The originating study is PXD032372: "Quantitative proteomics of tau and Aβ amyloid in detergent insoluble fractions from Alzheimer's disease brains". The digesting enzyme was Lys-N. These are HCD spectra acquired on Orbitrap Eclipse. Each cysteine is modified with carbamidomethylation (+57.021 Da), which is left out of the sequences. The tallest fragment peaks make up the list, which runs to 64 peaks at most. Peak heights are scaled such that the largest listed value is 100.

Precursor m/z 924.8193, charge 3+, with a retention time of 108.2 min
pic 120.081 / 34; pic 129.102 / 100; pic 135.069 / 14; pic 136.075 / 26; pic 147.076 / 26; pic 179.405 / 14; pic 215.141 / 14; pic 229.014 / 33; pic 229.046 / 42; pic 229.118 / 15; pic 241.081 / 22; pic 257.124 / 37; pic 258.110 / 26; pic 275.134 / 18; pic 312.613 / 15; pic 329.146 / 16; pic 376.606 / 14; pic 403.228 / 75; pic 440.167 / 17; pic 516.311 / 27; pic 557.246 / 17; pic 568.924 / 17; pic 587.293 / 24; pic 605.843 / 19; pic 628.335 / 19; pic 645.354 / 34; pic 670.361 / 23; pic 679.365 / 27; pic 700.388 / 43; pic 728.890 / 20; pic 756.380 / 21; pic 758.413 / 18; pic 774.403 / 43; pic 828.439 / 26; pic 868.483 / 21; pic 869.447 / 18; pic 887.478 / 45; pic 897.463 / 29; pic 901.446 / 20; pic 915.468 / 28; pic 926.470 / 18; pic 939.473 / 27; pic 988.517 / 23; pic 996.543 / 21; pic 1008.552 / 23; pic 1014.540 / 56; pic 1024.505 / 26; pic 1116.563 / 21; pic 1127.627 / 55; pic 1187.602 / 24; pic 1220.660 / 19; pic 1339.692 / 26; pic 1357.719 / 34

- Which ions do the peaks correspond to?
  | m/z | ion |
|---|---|
| 147.076 | y1 +Q |
| 275.134 | y2 +Q |
| 403.228 | y3 +K |
| 516.311 | y4 +L |
| 645.354 | y5 +E |
| 774.403 | y6 +E |
| 887.478 | y7 +I |
| 988.517 | y8 +T |
| 587.293 | b5 |
| 700.388 | b6 +I |
| 828.439 | b7 +Q |
| 915.468 | b8 +S |
| 1014.540 | b9 +V |
| 1127.627 | b10 +L |
| 1357.719 | b12 +TE |
| 679.365 | b12²⁺ |
| 728.890 | b13²⁺ +V |
| 257.124 | y2-H2O |
| 258.110 | y2-NH3 |
| 628.335 | y5-NH3 |
| 756.380 | y6-H2O |
| 897.463 | b8-H2O |
| 996.543 | b9-H2O |
| 605.843 | b11-H2O²⁺ |
| 1339.692 | b12-H2O |
| 670.361 | b12-H2O²⁺ |
| 229.118 | int. DL |
| 329.146 | int. EAQ |

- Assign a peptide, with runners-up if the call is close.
  KTEDLIQSVLTEVEAQTIEELKQQ [0.99]

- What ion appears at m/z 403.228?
  The identity of the m/z 403.228 peak is y3: the last 3 residues (KQQ), charge 1+.

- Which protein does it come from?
  1-phosphatidylinositol 4,5-bisphosphate phosphodiesterase beta-1 (PLCB1, Q9NQ66), residues 893 to 916.

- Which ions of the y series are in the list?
  y1, y2, y3, y4, y5, y6, y7 and y8.

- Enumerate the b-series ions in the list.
  b5, b6, b7, b8, b9, b10, b12 and b13.